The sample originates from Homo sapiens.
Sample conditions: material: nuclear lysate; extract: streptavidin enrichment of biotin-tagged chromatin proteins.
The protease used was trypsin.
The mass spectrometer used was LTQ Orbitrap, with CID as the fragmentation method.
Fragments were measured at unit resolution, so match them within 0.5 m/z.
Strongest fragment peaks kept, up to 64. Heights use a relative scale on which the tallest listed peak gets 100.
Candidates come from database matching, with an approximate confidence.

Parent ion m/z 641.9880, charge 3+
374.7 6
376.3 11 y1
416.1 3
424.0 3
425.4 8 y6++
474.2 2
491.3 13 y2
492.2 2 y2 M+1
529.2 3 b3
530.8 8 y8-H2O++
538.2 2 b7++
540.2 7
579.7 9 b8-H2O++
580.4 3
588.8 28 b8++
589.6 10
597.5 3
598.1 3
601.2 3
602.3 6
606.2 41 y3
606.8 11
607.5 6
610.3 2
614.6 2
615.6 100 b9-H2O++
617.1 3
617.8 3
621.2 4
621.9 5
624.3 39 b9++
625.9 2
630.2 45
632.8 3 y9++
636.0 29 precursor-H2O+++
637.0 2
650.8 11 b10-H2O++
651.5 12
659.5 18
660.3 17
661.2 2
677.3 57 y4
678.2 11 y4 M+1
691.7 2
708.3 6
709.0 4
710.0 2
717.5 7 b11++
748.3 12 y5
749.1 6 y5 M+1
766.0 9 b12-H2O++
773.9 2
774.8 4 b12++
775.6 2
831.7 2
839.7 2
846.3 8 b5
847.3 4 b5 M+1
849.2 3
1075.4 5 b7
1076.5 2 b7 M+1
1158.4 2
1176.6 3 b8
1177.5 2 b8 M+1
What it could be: {"[TMT6plex]-LGEMWNN[Deamidated]TAADDK[TMT6plex]": "low, 55%", "[TMT6plex]-LGEMWN[Deamidated]NTAADDK[TMT6plex]": "low, 40%"}
The site of the modification is ambiguous.
Neutral mass: 1922.942 Da